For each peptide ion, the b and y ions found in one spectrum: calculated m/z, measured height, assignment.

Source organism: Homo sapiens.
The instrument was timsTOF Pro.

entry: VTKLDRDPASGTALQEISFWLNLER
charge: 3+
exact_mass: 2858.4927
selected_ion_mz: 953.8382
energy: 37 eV
mass: [442.302, 644.373, 656.846, 828.457, 830.452, 841.939, 898.481, 925.510, 977.520, 1016.529, 1064.552, 1165.113, 1177.636, 1222.134, 1312.686]
intensity: [30, 34, 100, 58, 73, 65, 98, 43, 48, 65, 44, 9, 54, 16, 28]
ann: ["b4", "y5", "b13^2+", "b7", "y6", "b16^2+", "b17^2+", "b8", "y7", "y18^2+", "y8", "b21^2+", "y9", "b22^2+", "b13"]

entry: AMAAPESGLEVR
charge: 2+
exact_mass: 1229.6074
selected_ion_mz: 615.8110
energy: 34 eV
mass: [274.122, 403.230, 573.336, 660.367, 789.410, 886.463, 957.500, 1028.537]
intensity: [73, 44, 61, 45, 62, 56, 68, 100]
ann: ["b3", "y3", "y5", "y6", "y7", "y8", "y9", "y10"]

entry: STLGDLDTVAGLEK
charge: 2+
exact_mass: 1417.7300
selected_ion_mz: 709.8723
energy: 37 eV
mass: [446.261, 474.219, 517.298, 587.304, 616.366, 717.414, 832.441, 945.525, 1060.552, 1117.573, 1230.658]
intensity: [92, 56, 58, 47, 64, 74, 56, 39, 70, 100, 23]
ann: ["y4", "b5", "y5", "b6", "y6", "y7", "y8", "y9", "y10", "y11", "y12"]

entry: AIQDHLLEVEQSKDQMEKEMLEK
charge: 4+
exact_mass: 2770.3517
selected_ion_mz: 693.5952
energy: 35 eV
mass: [276.155, 678.357, 748.360, 777.417, 791.441, 876.911, 906.460, 920.484, 926.445, 1047.508, 1148.595, 1165.559, 1280.586]
intensity: [77, 58, 71, 33, 39, 51, 51, 74, 94, 100, 62, 77, 34]
ann: ["y2", "b6", "y12^2+", "y6", "b7", "y14^2+", "y7", "b8", "y15^2+", "y17^2+", "b10", "y9", "y10"]

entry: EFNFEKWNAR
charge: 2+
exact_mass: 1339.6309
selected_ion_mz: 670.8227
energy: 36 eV
mass: [391.161, 538.230, 546.278, 674.373, 803.416, 950.484, 981.446, 1064.527]
intensity: [78, 63, 100, 53, 48, 44, 54, 36]
ann: ["b3", "b4", "y4", "y5", "y6", "y7", "b7", "y8"]

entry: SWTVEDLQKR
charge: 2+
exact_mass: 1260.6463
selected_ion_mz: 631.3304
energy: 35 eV
mass: [274.119, 303.214, 375.166, 544.357, 659.383, 788.426, 887.495, 988.542]
intensity: [60, 47, 60, 9, 57, 100, 35, 22]
ann: ["b2", "y2", "b3", "y4", "y5", "y6", "y7", "y8"]

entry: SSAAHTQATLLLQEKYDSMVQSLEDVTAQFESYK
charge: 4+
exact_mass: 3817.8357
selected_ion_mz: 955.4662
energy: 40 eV
mass: [397.208, 484.743, 526.251, 541.285, 555.252, 597.828, 673.319, 754.348, 801.378, 872.415, 872.425, 929.471, 968.480, 972.987, 973.463, 1038.507, 1081.564, 1088.041, 1187.558, 1194.648, 1252.129, 1316.600, 1451.749, 1579.844]
intensity: [39, 100, 39, 44, 24, 56, 32, 28, 21, 17, 21, 48, 24, 42, 24, 43, 24, 58, 31, 13, 28, 23, 5, 5]
ann: ["y3", "b10^2+", "y4", "b11^2+", "b6", "b12^2+", "y5", "b8", "y6", "y7", "y15^2+", "b17^2+", "b10", "b18^2+", "y8", "b19^2+", "b11", "b20^2+", "y10", "b12", "b23^2+", "y11", "b14", "b15"]

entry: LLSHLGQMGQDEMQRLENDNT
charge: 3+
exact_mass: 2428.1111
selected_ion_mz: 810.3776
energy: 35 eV
mass: [451.266, 533.279, 655.314, 862.914, 880.471, 937.492, 983.977, 989.465, 1040.999, 1058.463, 1098.512, 1101.979, 1155.534]
intensity: [57, 81, 82, 49, 71, 100, 95, 68, 58, 34, 70, 37, 74]
ann: ["b4", "b10^2+", "b12^2+", "b15^2+", "b8", "b9", "b17^2+", "y8", "b18^2+", "y18^2+", "b19^2+", "y19^2+", "b20^2+"]

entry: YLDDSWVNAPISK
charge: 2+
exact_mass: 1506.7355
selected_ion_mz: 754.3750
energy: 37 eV
mass: [347.229, 444.282, 507.209, 515.319, 594.241, 629.362, 728.430, 780.320, 879.388, 914.509, 1001.541, 1064.468, 1116.568, 1231.595, 1344.679]
intensity: [45, 53, 100, 47, 21, 61, 48, 32, 38, 37, 24, 38, 19, 26, 12]
ann: ["y3", "y4", "b4", "y5", "b5", "y6", "y7", "b6", "b7", "y8", "y9", "b9", "y10", "y11", "y12"]

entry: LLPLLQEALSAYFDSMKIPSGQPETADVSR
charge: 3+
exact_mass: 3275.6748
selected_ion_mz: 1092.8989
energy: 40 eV
mass: [227.175, 437.312, 550.396, 622.299, 678.455, 678.841, 807.497, 874.427, 982.973, 991.619, 1017.553, 1064.504, 1100.023, 1143.539, 1149.688, 1235.600, 1243.591, 1365.707]
intensity: [5, 40, 5, 52, 28, 23, 40, 29, 100, 25, 39, 43, 33, 54, 11, 25, 20, 5]
ann: ["b2", "b4", "b5", "y12^2+", "b6", "y13^2+", "b7", "y8", "y18^2+", "b9", "b18^2+", "y19^2+", "y20^2+", "y21^2+", "b11", "y23^2+", "y12", "b25^2+"]

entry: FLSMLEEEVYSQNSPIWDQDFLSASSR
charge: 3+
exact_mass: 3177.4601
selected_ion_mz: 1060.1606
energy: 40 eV
mass: [349.183, 420.220, 507.252, 592.316, 620.336, 656.302, 721.359, 761.370, 804.886, 850.401, 882.432, 925.937, 969.453, 979.444, 1010.490, 1078.513, 1125.517, 1311.596, 1328.608, 1521.733]
intensity: [100, 40, 18, 55, 63, 70, 64, 94, 17, 9, 94, 56, 74, 36, 21, 24, 54, 23, 35, 21]
ann: ["y3", "y4", "y5", "b5", "y6", "y11^2+", "b6", "y13^2+", "y14^2+", "b7", "y8", "y16^2+", "y17^2+", "b8", "y9", "b9", "y10", "y11", "b11", "y13"]

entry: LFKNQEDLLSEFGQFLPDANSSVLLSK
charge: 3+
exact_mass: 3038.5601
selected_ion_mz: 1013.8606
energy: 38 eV
mass: [503.298, 565.806, 622.348, 631.356, 732.872, 733.445, 825.412, 847.488, 898.946, 918.525, 955.488, 988.510, 1033.552, 1101.594, 1130.605, 1243.689]
intensity: [45, 71, 65, 35, 16, 48, 88, 37, 62, 33, 100, 42, 38, 50, 35, 35]
ann: ["b4", "y11^2+", "y12^2+", "b5", "b12^2+", "y7", "b14^2+", "y8", "b15^2+", "y9", "b16^2+", "b8", "y10", "b9", "y11", "y12"]